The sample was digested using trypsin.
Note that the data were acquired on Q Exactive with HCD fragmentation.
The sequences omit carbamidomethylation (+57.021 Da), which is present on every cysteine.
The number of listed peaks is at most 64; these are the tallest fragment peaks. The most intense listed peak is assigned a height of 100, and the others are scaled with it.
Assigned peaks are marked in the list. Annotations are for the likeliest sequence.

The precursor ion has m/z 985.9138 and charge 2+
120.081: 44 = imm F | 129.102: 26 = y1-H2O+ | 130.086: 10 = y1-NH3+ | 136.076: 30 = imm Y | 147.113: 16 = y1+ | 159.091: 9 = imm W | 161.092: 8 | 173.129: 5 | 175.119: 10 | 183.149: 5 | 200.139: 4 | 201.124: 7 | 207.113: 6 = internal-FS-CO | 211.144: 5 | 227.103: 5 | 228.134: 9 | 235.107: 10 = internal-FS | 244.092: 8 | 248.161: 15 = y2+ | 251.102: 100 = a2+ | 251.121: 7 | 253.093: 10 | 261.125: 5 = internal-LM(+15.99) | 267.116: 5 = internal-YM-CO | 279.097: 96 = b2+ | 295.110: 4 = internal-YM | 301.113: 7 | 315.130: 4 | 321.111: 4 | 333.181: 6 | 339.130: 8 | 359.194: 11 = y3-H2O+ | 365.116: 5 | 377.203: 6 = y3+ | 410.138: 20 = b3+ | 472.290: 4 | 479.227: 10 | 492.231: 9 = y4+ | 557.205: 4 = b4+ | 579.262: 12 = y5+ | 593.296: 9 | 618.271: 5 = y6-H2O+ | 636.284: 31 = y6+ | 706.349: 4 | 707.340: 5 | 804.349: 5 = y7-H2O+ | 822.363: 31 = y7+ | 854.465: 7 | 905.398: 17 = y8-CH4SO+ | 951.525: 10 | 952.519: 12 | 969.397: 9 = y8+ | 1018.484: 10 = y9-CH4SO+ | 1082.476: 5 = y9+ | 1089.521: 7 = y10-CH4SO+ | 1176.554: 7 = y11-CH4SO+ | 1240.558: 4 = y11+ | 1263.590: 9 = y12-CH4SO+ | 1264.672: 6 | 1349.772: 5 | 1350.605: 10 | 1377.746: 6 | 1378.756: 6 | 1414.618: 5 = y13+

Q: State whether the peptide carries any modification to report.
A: Yes, the peptide is modified: oxidation on M10.

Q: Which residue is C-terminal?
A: Lysine (K)

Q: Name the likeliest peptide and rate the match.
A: DYMFSSSALM(+15.99)WGSDETK, secure

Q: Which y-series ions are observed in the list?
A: y1, y2, y3, y4, y5, y6, y7, y8, y9, y11 and y13.